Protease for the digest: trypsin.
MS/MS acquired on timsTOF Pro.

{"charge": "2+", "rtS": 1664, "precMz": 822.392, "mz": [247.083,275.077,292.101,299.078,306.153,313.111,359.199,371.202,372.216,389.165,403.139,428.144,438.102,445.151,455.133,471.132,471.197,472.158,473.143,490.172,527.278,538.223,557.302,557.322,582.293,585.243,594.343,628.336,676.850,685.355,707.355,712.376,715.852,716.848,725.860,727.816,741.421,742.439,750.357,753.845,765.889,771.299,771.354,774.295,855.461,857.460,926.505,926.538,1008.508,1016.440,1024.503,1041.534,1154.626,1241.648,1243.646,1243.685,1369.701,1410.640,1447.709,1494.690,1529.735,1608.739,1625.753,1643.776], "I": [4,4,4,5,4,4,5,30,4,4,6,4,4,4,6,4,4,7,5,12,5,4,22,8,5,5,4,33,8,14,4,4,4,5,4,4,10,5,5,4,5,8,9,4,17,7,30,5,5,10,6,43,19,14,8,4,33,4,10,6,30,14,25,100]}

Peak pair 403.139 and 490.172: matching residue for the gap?
Subtraction gives 87.033, which matches the residue mass of serine (S) (87.032).

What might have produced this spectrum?
NC[+57.0215]QSLDANLASVHSK
Est. probability: 0.99

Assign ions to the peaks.
y3 +HSK = 371.202; y5 +SV = 557.302; y6 +A = 628.336; y7 +L = 741.421; y8 +N = 855.461; y9 +A = 926.505; y10 +D = 1041.534; y11 +L = 1154.626; y12 +S = 1241.648; y13 +Q = 1369.701; y13++ = 685.355; y14 +C[+57.0215] = 1529.735; b2 +NC[+57.0215] = 275.077; b3 +Q = 403.139; b4 +S = 490.172; b9 = 1016.440; b13 = 1410.640; y10-NH3 = 1024.503; y13-NH3++ = 676.850; b4-H2O = 472.158; b4-NH3 = 473.143; b5-H2O = 585.243; b7-H2O = 771.299; a2 = 247.083; prec = 1643.776

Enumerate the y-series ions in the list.
y3, y5, y6, y7, y8, y9, y10, y11, y12, y13 and y14.

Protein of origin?
Galactose-specific lectin nattectin-like (LOC113109306, A0A6P6Q5L2, Carassius auratus), residues 54 to 68 (other genes whose proteins hold it: 5).

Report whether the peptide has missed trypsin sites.
Zero missed sites.

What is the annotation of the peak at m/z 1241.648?
The ion observed at m/z 1241.648 is y12. It represents the last 12 residues (SLDANLASVHSK), charge 1+.